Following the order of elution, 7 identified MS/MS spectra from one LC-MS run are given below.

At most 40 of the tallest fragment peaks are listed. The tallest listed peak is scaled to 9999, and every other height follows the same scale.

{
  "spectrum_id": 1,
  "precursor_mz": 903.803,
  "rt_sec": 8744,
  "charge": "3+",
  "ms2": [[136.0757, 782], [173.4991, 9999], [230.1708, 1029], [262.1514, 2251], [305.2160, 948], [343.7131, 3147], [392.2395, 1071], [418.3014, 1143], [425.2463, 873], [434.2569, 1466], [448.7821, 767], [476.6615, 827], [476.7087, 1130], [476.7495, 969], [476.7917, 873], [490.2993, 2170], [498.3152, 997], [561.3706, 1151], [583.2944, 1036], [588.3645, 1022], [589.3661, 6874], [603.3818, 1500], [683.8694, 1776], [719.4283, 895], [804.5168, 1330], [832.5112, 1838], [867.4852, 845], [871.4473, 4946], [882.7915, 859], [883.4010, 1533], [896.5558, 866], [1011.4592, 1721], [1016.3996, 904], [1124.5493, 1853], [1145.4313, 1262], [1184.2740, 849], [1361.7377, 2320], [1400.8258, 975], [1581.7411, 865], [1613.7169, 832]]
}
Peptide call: (+304.21)-GQVPPLVTTEC(+57.02)VIQDQGHSSPR - probable
What each peak is: b3 589.3661, b2 490.2993, y10 1124.5493, y9 1011.4592, y8 883.4010, a3 561.3706, y5 583.2944, cleaved tag 305.2160, b6 896.5558, y14 1613.7169

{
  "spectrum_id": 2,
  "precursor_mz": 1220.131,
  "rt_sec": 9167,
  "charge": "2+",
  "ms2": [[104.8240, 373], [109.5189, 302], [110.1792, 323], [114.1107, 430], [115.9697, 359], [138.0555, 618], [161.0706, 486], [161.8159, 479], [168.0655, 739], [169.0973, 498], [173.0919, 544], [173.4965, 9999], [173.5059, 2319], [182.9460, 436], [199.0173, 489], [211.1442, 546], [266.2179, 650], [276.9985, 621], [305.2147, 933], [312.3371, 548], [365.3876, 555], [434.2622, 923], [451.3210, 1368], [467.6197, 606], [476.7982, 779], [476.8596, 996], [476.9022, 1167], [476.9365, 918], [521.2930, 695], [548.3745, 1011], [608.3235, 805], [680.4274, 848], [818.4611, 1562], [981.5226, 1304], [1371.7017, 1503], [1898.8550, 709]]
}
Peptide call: (+304.21)-ESSPLYSPGFSDSTSAAK(+304.21) - probable
What each peak is: b5 818.4611, y11 1371.7017, y1 451.3210, b6 981.5226, cleaved tag 305.2147, b1 434.2622, y4 680.4274, b3 608.3235, b2 521.2930

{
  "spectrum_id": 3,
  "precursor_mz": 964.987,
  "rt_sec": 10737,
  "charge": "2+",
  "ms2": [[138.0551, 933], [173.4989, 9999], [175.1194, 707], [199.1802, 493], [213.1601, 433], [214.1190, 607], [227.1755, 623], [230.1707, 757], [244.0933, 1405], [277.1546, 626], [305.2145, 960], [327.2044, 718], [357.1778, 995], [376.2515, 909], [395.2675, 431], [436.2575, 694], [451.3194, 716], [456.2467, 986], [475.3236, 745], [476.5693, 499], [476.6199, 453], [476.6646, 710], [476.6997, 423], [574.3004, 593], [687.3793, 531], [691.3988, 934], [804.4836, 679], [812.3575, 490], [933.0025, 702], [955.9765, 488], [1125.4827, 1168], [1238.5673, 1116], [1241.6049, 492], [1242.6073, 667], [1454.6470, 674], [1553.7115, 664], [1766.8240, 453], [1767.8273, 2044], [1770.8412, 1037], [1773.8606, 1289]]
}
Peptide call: (+304.21)-AVSELPSEC(+57.02)GFC(+57.02)LR - probable
What each peak is: y9 1125.4827, y10 1238.5673, cleaved tag 305.2145, b4 691.3988, b1 376.2515, b2 475.3236, y1 175.1194, b5 804.4836, y12 1454.6470, y13 1553.7115, y6 812.3575, p-H2O(2+) 955.9765

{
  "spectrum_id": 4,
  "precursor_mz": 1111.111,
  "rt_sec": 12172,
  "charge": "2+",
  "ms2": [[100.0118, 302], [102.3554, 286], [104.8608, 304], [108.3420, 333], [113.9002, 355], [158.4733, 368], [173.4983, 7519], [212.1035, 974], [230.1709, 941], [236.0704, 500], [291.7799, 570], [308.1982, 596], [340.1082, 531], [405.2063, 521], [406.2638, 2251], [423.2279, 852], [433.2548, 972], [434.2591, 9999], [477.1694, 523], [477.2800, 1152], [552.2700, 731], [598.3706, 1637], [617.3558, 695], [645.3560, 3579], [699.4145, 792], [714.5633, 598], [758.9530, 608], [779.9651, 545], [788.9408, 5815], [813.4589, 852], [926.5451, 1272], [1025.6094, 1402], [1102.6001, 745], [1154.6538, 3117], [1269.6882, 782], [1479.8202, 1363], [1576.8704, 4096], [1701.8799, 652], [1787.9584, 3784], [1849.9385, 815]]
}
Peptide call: (+304.21)-EPNPPIDEVINTPGVVAR - confident
What each peak is: b1 434.2591, y15(2+) 788.9408, y15 1576.8704, y17 1787.9584, b3 645.3560, y11 1154.6538, a1 406.2638, y6 598.3706, y10 1025.6094, y14 1479.8202, y9 926.5451, int PN 212.1035, int PPID 423.2279, y8 813.4589, y7 699.4145, y12 1269.6882, p-NH3(2+) 1102.6001, int PPIDE 552.2700, a3 617.3558, int PPI 308.1982

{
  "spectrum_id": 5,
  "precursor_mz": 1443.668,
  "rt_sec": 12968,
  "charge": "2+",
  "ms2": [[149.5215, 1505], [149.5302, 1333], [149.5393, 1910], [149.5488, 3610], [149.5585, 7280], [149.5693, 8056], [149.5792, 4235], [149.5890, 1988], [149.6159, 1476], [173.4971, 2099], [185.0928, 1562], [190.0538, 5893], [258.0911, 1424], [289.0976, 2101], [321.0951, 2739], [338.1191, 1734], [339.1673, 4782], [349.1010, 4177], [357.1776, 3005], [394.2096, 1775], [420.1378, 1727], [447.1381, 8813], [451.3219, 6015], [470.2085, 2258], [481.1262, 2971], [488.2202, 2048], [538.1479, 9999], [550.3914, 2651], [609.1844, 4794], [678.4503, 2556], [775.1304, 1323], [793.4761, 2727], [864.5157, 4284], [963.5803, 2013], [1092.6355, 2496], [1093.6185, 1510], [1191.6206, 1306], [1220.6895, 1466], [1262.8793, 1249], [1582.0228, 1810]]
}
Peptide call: (+42.01)-M(+15.99)MC(+57.02)GAPSATMPATAETQEVADQVK(+304.21) - probable
What each peak is: b4 538.1479, y1 451.3219, b1 190.0538, b5 609.1844, int QEV-H2O 339.1673, y5 864.5157, int MC(+57.02)G 349.1010, int QEV 357.1776, b3 481.1262, b2 321.0951, y4 793.4761, y2 550.3914, y3 678.4503, y7 1092.6355, int C(+57.02)GA 289.0976, int PSATM 488.2202, y6 963.5803, int MC(+57.02)GA 420.1378, y8 1220.6895

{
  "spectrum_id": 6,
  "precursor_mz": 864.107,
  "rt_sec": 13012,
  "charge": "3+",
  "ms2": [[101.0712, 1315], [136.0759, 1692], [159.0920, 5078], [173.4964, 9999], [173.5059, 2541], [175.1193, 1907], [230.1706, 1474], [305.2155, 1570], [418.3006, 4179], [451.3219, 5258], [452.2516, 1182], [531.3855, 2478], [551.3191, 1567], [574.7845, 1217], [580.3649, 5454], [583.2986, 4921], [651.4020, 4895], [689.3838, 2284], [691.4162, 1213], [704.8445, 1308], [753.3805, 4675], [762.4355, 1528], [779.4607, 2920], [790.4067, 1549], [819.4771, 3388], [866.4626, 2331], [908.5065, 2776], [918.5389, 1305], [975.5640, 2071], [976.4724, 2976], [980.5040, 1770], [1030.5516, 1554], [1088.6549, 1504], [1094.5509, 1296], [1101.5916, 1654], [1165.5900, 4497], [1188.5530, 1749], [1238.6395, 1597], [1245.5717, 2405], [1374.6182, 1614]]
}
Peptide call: (+304.21)-ILC(+57.02)QVGLQEGPDGENSSLVDR - confident
What each peak is: b1 418.3006, b4 819.4771, y9 976.4724, b2 531.3855, y12 1245.5717, b6 975.5640, y1 175.1193, y11 1188.5530, y13 1374.6182, cleaved tag 305.2155, y7 790.4067, b7 1088.6549, Q immonium 101.0712, b5 918.5389, b3 691.4162
Probably co-isolated: (+304.21)-M(+15.99)VSDINNAWGC(+57.02)LEQAEK(+304.21) (3+), giving y1 451.3219, b2 551.3191, y2 580.3649, y3 651.4020, b4 753.3805, y4 779.4607, b5 866.4626, y5 908.5065, b6 980.5040, b7 1094.5509, b8 1165.5900, y8 1238.6395

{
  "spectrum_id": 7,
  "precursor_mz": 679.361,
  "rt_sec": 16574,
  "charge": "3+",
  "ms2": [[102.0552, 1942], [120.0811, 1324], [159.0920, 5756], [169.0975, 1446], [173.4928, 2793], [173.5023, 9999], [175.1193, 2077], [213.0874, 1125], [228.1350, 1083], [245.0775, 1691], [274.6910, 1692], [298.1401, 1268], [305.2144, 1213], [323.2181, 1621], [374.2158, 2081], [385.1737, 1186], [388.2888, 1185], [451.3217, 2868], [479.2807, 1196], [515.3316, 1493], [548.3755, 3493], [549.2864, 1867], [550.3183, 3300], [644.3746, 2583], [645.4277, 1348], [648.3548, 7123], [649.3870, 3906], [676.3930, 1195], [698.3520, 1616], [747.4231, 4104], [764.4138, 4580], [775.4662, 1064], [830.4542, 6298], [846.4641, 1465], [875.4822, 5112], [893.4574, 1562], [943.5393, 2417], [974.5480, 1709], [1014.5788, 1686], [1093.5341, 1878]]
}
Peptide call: (+304.21)-EDVVQVLSSPAESSSVV - probable
What each peak is: b3 648.3548, b5 875.4822, b4 747.4231, E immonium 102.0552, b2 549.2864, b6 974.5480, cleaved tag 305.2144

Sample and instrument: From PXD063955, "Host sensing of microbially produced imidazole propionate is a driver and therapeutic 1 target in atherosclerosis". The biological material was derived from Mus musculus. The peptides result from digestion with trypsin. Note that the data were acquired on Orbitrap Fusion with HCD fragmentation.